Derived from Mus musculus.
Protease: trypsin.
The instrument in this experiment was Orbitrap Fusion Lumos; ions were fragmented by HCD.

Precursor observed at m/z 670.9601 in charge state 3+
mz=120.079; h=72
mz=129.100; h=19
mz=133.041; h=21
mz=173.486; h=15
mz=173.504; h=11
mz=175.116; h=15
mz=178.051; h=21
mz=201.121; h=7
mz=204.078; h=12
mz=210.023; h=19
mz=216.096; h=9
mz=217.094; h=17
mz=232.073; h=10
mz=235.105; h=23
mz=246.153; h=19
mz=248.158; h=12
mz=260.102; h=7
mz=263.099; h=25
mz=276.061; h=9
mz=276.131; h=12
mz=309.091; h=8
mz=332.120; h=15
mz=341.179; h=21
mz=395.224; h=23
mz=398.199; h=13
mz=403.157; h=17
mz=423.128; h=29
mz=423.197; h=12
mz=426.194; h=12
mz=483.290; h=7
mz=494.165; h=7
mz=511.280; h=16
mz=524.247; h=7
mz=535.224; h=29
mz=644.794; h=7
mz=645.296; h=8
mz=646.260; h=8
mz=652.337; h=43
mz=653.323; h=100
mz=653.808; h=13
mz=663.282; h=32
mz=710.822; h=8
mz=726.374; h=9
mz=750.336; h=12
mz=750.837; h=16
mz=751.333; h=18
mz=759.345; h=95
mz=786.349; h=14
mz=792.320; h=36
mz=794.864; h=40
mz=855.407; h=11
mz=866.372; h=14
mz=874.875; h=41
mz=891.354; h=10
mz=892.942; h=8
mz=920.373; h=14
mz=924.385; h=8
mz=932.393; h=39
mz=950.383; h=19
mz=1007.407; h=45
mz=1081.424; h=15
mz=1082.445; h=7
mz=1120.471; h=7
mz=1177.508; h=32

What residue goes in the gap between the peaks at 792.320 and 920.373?
Gap of 128.053 observed, consistent with residue mass 128.059 for glutamine (Q).

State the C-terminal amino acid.
R, that is, arginine.

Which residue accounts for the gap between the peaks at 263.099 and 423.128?
Between the peaks lies a gap of 160.029, matching cysteine (C) with carbamidomethylation, for which the residue mass is 160.031.

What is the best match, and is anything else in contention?
FDC[+57.0215]APDKGISQEQC[+57.0215]EAR
Posterior probability: 99%

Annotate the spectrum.
immonium F 120.079; immonium C(cam) 133.041; y1 175.116; int. IS 201.121; int. C[+57.0215]A-CO 204.078; int. SQ 216.096; int. C[+57.0215]A 232.073; a2 235.105; y2 246.153; b2 263.099; int. DC[+57.0215] 276.061; int. PDK 341.179; int. PDKG 398.199; b3 423.128; b4 494.165; int. PDKGI 511.280; y4 535.224; y11-NH3++ 644.794; y11-NH3++ isotope 645.296; y5-NH3 646.260; y5 663.282; y12++ 710.822; y13-H2O++ 750.336; y13-NH3++ 750.837; y13-NH3++ isotope 751.333; y13++ 759.345; y14-NH3++ 786.349; y6 792.320; y14++ 794.864; y15-NH3++ 866.372; y15++ 874.875; b8 891.354; y7 920.373; y16++ 932.393; y8 1007.407; y10 1177.508

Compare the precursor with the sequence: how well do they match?
Calc. m/z 670.9597, error +0.7 ppm.

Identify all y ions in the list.
y1, y2, y4, y5, y6, y7, y8, y10, y12, y13, y14, y15 and y16.

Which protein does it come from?
Lysosomal alpha-glucosidase (Gaa, P70699), residues 90 to 106.

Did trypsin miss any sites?
1 skipped, after K7.